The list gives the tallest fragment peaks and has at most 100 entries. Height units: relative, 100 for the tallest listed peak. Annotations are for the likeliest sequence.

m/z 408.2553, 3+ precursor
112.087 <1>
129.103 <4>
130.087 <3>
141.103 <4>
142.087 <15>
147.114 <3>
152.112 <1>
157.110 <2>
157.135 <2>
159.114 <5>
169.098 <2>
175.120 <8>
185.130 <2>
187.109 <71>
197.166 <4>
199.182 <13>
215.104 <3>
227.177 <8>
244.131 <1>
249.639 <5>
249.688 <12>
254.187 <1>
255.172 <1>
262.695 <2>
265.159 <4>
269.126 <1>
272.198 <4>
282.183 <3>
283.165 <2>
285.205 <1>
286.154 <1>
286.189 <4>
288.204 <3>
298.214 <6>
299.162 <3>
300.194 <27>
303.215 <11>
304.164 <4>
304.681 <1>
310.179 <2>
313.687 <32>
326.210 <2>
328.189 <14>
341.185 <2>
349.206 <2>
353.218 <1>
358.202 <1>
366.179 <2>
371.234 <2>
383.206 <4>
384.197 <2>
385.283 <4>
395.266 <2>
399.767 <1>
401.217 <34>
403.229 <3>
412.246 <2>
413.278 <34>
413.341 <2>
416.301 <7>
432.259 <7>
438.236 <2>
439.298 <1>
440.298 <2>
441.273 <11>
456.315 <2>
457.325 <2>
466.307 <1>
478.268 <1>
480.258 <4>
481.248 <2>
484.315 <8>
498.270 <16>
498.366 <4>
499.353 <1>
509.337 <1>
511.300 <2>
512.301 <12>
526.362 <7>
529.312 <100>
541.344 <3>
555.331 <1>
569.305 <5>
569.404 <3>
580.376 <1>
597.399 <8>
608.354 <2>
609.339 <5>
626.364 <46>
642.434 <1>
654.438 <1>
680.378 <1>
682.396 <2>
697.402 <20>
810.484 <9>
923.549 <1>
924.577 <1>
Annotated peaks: {"147.114": "y1 +K", "303.215": "y2 +R", "152.112": "y2++", "432.259": "y3 +E", "529.312": "y4 +P", "265.159": "y4++", "626.364": "y5 +P", "313.687": "y5++", "697.402": "y6 +A", "349.206": "y6++", "810.484": "y7 +I", "300.194": "b2 +IK(+58.01)", "413.278": "b3 +I", "526.362": "b4 +I", "597.399": "b5 +A", "129.103": "y1-H2O", "130.087": "y1-NH3", "285.205": "y2-H2O", "286.189": "y2-NH3", "511.300": "y4-H2O", "608.354": "y5-H2O", "609.339": "y5-NH3", "304.681": "y5-H2O++", "680.378": "y6-NH3", "282.183": "b2-H2O", "283.165": "b2-NH3", "142.087": "b2-NH3++", "395.266": "b3-H2O", "509.337": "b4-NH3", "255.172": "b4-NH3++", "580.376": "b5-NH3", "272.198": "a2", "385.283": "a3", "498.366": "a4", "569.404": "a5", "141.103": "internal AP-CO", "157.135": "internal IA-CO", "169.098": "internal AP", "185.130": "internal IA", "199.182": "internal II-CO", "227.177": "internal II", "286.154": "internal ER", "298.214": "internal IIA", "383.206": "internal PER", "480.258": "internal PPER", "484.315": "internal K(+58.01)IIA", "112.087": "Imm-R-NH3"}
Peptide: IK(+58.01)IIAPPERK
Confidence: 75%

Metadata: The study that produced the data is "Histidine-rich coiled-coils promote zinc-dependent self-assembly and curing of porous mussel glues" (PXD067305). The biological material was derived from Mytilus edulis. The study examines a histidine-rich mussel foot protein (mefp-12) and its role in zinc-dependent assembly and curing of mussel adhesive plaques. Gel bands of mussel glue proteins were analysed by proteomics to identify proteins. enzyme=trypsin. Acquisition instrument: Orbitrap Fusion.